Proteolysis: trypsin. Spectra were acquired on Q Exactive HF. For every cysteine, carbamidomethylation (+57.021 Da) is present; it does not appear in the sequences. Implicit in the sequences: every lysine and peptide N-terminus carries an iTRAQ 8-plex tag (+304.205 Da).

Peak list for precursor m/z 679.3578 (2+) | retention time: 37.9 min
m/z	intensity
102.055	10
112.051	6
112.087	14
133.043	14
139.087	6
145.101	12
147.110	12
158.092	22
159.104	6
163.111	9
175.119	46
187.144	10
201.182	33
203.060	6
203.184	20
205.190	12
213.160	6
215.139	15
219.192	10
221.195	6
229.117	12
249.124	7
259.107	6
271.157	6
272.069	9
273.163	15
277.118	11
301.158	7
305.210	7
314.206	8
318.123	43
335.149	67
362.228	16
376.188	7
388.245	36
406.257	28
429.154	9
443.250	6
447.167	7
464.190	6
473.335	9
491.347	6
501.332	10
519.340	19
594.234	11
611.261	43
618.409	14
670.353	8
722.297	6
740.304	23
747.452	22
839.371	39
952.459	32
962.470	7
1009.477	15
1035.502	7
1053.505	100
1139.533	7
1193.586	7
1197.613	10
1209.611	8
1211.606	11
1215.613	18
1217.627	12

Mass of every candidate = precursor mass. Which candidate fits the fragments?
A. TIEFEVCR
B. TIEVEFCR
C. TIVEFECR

Chosen: C (TIVEFECR).

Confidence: 99%
Fragment matches: imm E = 102.055 | imm R-NH3 = 112.087 | imm C(cam) = 133.043 | y1-NH3 = 158.092 | y1 = 175.119 | IV internal = 213.160 | VE internal = 229.117 | EF-CO internal = 249.124 | EF-H2O internal = 259.107 | EF internal = 277.118 | cleaved tag = 305.210 | y2-NH3 = 318.123 | y2 = 335.149 | VEF internal = 376.188 | b1 = 406.257 | y3-NH3 = 447.167 | y3 = 464.190 | a2 = 491.347 | b2-H2O = 501.332 | b2 = 519.340 | y4-NH3 = 594.234 | y4 = 611.261 | b3 = 618.409 | parent-H2O(2+) = 670.353 | y5-H2O = 722.297 | y5 = 740.304 | b4 = 747.452 | y6 = 839.371 | y7 = 952.459